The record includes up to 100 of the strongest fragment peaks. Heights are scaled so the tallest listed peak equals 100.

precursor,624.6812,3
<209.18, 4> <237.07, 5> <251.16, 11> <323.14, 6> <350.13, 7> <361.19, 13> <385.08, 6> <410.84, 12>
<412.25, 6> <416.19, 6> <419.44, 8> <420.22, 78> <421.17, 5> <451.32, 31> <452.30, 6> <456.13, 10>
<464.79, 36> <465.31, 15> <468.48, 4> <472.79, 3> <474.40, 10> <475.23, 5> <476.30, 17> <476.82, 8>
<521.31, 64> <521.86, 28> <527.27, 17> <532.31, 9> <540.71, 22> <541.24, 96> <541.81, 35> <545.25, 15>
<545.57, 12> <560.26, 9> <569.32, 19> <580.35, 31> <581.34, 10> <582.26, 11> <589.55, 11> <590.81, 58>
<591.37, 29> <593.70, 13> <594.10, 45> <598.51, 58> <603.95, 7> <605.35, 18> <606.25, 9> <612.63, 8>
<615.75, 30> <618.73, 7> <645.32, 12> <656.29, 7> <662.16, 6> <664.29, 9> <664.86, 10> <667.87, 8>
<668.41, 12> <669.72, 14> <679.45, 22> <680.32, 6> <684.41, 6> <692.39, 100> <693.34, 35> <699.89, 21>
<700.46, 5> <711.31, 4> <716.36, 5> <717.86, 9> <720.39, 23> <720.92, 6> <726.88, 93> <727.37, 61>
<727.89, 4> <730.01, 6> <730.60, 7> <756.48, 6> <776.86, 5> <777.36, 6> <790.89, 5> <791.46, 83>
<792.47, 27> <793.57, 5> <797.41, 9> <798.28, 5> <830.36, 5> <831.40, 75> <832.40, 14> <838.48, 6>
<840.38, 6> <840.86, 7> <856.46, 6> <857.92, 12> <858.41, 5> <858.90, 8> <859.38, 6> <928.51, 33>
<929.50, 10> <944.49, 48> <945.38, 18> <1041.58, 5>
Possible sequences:
1. [+304.2071]-DPGAADLHVFALSVR, 99%
Modified residues: a TMTpro tag on the N-terminus
Monoisotopic mass: 1871.0226 Da
Precursor mass error: -0.4 ppm
Bonds covered: 10 of 14
Protein: Acylhydrolase (KY5_6656c, A0A291QJN2)
Protein positions: 199-213
Protein's organism: Streptomyces formicae
Measured neutral mass: 1871.022 Da
Matched peaks: 361.19 [y3], 420.22 [b1], 421.17 [b1 M+1], 464.79 [y8²⁺], 472.79 [b7²⁺], 474.40 [y4], 521.31 [y9²⁺], 527.27 [y5-H2O], 532.31 [b8-H2O²⁺], 541.24 [b8²⁺], 545.25 [y5], 590.81 [b9²⁺], 605.35 [y11-H2O²⁺], 645.32 [b4], 664.29 [b10²⁺], 692.39 [y6], 693.34 [y6 M+1], 699.89 [b11²⁺], 716.36 [b5], 726.88 [y14²⁺], 756.48 [b12²⁺], 791.46 [y7], 792.47 [y7 M+1], 831.40 [b6], 832.40 [b6 M+1], 928.51 [y8], 929.50 [y8 M+1], 944.49 [b7], 945.38 [b7 M+1], 1041.58 [y9]

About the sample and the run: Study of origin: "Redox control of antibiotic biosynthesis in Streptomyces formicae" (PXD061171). Species of origin: Streptomyces formicae. Recorded for this sample: material: whole-cell biomass; medium: SFM agar; time: 5 days growth. The peptides result from digestion with trypsin. Setup: Orbitrap Eclipse, CID. Fragment tolerance: 0.5 m/z.